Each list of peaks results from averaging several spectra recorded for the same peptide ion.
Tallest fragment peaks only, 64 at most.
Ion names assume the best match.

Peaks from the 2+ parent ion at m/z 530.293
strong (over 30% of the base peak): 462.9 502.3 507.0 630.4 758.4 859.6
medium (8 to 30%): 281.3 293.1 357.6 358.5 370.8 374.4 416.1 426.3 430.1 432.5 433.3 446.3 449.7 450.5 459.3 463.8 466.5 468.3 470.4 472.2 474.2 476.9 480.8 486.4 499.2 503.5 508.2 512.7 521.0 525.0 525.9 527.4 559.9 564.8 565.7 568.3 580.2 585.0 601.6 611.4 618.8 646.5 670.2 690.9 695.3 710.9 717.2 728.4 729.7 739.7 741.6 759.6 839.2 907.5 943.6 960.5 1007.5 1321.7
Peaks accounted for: y3 (374.4) | y5 (502.3) | y6 (630.4) | y8 (758.4) | y9 (859.6) | y10 (960.5) | y10^2 (480.8) | b5 or y9^2 (430.1) | y5 isotope (503.5) | y8 isotope (759.6)
Hits: {"VTTGAQGAQVK": 0.99}
Modified residues: none | Elemental formula: C44H78N14O16 | From protein: PKHD-type hydroxylase YbiX (ybiX, P75779) | Protein positions: 31-41 | Species: Escherichia coli | Order taken from the database: G4-A5, G7-A8, Q9-K11

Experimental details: Species of origin: Escherichia coli. The data were collected using HCD fragmentation. Fragments were measured at unit resolution, so match them within 0.5 m/z.